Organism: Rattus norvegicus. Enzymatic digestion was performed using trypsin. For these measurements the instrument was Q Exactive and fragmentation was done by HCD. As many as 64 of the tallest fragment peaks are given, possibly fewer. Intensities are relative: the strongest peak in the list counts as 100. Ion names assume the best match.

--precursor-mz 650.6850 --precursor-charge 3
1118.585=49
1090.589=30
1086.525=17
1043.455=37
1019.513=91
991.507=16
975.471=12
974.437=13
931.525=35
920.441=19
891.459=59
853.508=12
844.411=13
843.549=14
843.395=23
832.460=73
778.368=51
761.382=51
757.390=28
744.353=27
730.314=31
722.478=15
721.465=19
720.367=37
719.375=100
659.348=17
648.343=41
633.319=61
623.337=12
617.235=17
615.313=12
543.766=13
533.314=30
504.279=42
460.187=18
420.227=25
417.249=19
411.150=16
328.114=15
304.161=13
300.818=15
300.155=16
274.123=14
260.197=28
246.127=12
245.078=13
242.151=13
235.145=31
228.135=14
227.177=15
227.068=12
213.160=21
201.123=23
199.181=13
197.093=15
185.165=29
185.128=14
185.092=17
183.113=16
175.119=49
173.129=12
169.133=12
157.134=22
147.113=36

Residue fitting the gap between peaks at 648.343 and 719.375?
It works out to 71.032, which fits alanine (A) (residue mass 71.037).

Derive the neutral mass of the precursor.
Neutral mass = 3 × (m/z − 1.00728) = 1949.033 Da.

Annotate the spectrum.
147.113 is y1 | 157.134 is int(IA-CO) | 185.128 is int(IA) | 185.165 is int(VI-CO) | 213.160 is int(VI) | 228.135 is int(QV) | 235.145 is a2 | 242.151 is int(LQ) | 246.127 is int(LC(cam)-CO) | 260.197 is y2 | 274.123 is int(LC(cam)) | 300.155 is int(IAD) | 420.227 is y3 | 460.187 is int(ADLC(cam)) | 533.314 is y4 | 648.343 is y5 | 719.375 is y6 | 757.390 is b13-NH3²⁺ | 778.368 is b6 | 832.460 is y7 | 891.459 is b7 | 931.525 is y8 | 1019.513 is b8 | 1090.589 is a9 | 1118.585 is b9

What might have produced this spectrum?
VYTREELQVIADLC(cam)IK - 98%

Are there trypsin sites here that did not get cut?
1 (after R4).